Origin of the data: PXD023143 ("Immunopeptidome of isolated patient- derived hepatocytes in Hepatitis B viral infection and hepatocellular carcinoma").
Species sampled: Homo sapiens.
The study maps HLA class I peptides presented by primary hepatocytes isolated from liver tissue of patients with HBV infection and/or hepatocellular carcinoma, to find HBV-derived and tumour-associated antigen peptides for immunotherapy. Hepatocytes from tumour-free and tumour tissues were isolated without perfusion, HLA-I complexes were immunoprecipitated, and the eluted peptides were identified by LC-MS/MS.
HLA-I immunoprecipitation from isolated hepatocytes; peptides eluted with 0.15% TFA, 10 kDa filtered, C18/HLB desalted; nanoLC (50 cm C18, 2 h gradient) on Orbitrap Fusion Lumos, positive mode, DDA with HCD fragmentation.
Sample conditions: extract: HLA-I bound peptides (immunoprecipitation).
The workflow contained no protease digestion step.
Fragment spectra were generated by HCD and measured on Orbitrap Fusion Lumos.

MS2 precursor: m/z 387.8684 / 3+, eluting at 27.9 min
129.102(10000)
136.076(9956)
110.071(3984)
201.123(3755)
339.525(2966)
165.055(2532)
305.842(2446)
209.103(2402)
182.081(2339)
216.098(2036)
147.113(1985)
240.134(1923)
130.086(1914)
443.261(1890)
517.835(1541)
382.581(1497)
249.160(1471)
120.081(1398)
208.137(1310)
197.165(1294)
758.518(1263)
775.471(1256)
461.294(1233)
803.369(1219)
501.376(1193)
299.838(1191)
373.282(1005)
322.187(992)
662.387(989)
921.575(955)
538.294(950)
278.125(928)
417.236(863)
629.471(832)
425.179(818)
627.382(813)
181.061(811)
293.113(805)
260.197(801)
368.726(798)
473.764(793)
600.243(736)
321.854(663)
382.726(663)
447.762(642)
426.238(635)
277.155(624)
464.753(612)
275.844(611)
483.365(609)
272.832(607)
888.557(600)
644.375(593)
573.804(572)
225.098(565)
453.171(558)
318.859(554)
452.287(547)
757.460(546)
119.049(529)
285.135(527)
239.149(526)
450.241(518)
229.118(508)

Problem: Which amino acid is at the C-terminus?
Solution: Y, tyrosine.

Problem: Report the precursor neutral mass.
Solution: Evaluating 3 × (m/z − 1.00728) gives 1160.583 Da.

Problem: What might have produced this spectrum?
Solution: SQKVIAHSEY (0.99)

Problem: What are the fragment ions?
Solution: 110.071: Imm-H; 136.076: Imm-Y; 182.081: y1; 216.098: b2; 293.113: y2-H2O; 322.187: IAH internal; 382.726: b7++; 417.236: b8-H2O++; 425.179: AHSE internal; 426.238: b8++; 443.261: b4; 464.753: y8-H2O++; 627.382: b6
Probable second peptide in the scan: KLYEKKLLK [z=3] - 147.113: y1; 260.197: y2; 373.282: y3; 501.376: y4; 629.471: y5; 662.387: b5; 758.518: y6; 921.575: y7